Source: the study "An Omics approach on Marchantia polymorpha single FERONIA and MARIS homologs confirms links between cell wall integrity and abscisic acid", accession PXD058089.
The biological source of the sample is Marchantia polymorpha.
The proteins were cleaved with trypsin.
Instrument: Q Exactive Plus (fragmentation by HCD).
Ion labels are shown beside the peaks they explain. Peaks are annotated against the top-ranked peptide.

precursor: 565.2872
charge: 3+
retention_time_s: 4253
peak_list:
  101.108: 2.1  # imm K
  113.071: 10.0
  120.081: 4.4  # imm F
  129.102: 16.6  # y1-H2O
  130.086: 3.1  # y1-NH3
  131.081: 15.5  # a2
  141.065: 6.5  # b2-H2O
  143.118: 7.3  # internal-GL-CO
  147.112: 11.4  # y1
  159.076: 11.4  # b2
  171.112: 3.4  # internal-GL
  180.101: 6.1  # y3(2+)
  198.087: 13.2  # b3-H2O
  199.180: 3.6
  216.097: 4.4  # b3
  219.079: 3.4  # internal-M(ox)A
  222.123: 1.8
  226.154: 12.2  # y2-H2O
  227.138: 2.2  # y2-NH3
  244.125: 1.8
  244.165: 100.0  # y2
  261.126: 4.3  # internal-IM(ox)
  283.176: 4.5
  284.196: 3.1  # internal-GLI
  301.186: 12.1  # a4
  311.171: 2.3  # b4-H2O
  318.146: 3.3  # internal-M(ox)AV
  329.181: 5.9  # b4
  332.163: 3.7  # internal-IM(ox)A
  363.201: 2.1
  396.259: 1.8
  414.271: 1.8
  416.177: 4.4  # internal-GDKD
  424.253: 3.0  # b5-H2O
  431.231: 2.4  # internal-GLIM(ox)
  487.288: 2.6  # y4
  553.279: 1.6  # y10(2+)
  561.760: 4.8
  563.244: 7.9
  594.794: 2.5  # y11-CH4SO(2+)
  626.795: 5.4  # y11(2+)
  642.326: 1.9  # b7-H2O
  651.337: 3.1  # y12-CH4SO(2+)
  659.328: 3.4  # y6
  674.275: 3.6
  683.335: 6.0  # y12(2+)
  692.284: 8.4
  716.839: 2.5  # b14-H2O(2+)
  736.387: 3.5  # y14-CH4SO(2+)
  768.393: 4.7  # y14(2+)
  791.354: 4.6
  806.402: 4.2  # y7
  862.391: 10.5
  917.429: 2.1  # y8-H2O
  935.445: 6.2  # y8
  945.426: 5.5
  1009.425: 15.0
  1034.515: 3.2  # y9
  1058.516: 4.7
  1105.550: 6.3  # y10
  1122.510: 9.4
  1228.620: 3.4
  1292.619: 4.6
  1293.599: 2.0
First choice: GTGLIM(ox)AVEFGDKDPK (0.99)
Molecular formula: C74H120N18O25S; Monoisotopic mass: 1692.8393 Da; Mass error: +0.3 ppm; Bond coverage: 13 of 15; Precursor neutral mass: 1692.840 Da